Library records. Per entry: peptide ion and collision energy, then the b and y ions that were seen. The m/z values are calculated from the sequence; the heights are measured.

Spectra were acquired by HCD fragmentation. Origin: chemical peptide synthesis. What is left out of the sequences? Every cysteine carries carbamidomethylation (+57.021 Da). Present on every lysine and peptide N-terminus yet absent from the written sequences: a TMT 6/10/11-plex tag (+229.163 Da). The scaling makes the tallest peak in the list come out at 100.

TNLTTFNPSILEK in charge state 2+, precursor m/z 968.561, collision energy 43
Masse 331.2179 Int. 46 "b1", Masse 376.2757 Int. 85 "y1", Masse 445.2608 Int. 100 "b2", Masse 505.3183 Int. 44 "y2"
Masse 558.3448 Int. 59 "b3", Masse 618.4024 Int. 44 "y3", Masse 659.3926 Int. 51 "b4", Masse 731.4865 Int. 15 "y4"
Masse 760.4402 Int. 46 "b5", Masse 818.5185 Int. 7 "y5", Masse 907.5087 Int. 21 "b6", Masse 915.5712 Int. 45 "y6"
Masse 1021.5516 Int. 36 "b7", Masse 1029.6141 Int. 8 "y7", Masse 1118.6044 Int. 2 "b8", Masse 1176.6826 Int. 4 "y8"
Masse 1205.6364 Int. 6 "b9", Masse 1277.7302 Int. 3 "y9", Masse 1378.7780 Int. 3 "y10"

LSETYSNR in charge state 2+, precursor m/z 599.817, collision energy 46
Masse 175.1190 Int. 100 "y1", Masse 289.1619 Int. 12 "y2", Masse 343.2543 Int. 38 "b1", Masse 376.1939 Int. 8 "y3"
Masse 430.2863 Int. 29 "b2", Masse 539.2573 Int. 10 "y4", Masse 559.3289 Int. 67 "b3", Masse 640.3049 Int. 23 "y5"
Masse 660.3766 Int. 51 "b4", Masse 769.3475 Int. 6 "y6", Masse 823.4399 Int. 9 "b5", Masse 856.3795 Int. 17 "y7"
Masse 910.4719 Int. 4 "b6"

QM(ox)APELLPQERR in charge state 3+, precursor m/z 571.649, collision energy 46
Masse 166.1137 Int. 40 "y2++", Masse 175.1190 Int. 100 "y1", Masse 230.6350 Int. 1 "y3++", Masse 294.6642 Int. 2 "y4++"
Masse 331.2201 Int. 17 "y2", Masse 343.1906 Int. 44 "y5++", Masse 358.2288 Int. 75 "b1", Masse 399.7327 Int. 8 "y6++"
Masse 456.2747 Int. 13 "y7++", Masse 460.2627 Int. 3 "y3", Masse 505.2642 Int. 30 "b2", Masse 520.7960 Int. 2 "y8++"
Masse 569.3224 Int. 15 "y9++", Masse 576.3013 Int. 36 "b3", Masse 588.3212 Int. 5 "y4", Masse 604.8409 Int. 7 "y10++"
Masse 673.3541 Int. 1 "b4", Masse 685.3740 Int. 43 "y5", Masse 798.4581 Int. 6 "y6", Masse 802.3967 Int. 25 "b5"
Masse 911.5421 Int. 4 "y7", Masse 915.4807 Int. 4 "b6", Masse 1040.5847 Int. 1 "y8", Masse 1137.6375 Int. 5 "y9"